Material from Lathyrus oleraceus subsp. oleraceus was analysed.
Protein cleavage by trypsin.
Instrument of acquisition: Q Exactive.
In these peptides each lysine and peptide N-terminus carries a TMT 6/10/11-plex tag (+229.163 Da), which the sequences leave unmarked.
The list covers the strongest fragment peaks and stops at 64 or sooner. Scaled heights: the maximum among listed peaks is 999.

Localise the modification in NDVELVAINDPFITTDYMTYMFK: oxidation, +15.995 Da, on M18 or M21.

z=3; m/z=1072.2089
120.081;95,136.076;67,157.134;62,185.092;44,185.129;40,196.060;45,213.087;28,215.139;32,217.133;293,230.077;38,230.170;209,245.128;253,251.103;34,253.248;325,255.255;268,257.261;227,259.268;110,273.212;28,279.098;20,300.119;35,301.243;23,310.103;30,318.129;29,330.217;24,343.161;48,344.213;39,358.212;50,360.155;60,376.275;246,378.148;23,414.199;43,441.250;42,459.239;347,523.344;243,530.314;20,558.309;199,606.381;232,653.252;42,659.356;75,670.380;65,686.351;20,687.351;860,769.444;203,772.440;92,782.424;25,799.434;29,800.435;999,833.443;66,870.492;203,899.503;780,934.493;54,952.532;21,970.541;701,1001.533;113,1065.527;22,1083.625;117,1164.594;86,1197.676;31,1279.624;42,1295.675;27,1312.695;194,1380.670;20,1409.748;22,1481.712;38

Modified at M21: NDVELVAINDPFITTDYMTYM(+15.99)FK. M21 fits y3 at 670.380, y4 at 833.443 and y5 at 934.493; the alternative, M18, fails to.

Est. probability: 0.99
Ions assigned:
120.081  Imm-F
136.076  Imm-Y
157.134  int AI-CO
185.092  int DP-CO
185.129  int AI
213.087  int DP
215.139  int IT
217.133  int PF-CO
230.077  int ND
230.170  intact tag
245.128  int PF
251.103  int DY-CO
279.098  int DY
300.119  int TTD-H2O
318.129  int TTD
343.161  int IND
344.213  b1
358.212  int PFI
360.155  int DPF
376.275  y1
414.199  int AIND
459.239  b2
523.344  y2
530.314  a3
558.309  b3
606.381  y3-CH4SO
659.356  a4
670.380  y3
687.351  b4
769.444  y4-CH4SO
772.440  a5
782.424  b5-H2O
800.435  b5
833.443  y4
870.492  y5-CH4SO
899.503  b6
934.493  y5
952.532  b7-H2O
970.541  b7
1001.533  y6-CH4SO
1065.527  y6
1083.625  b8
1164.594  y7-CH4SO
1197.676  b9
1279.624  y8-CH4SO
1295.675  b10-NH3
1312.695  b10
1380.670  y9-CH4SO
1409.748  b11
1481.712  y10-CH4SO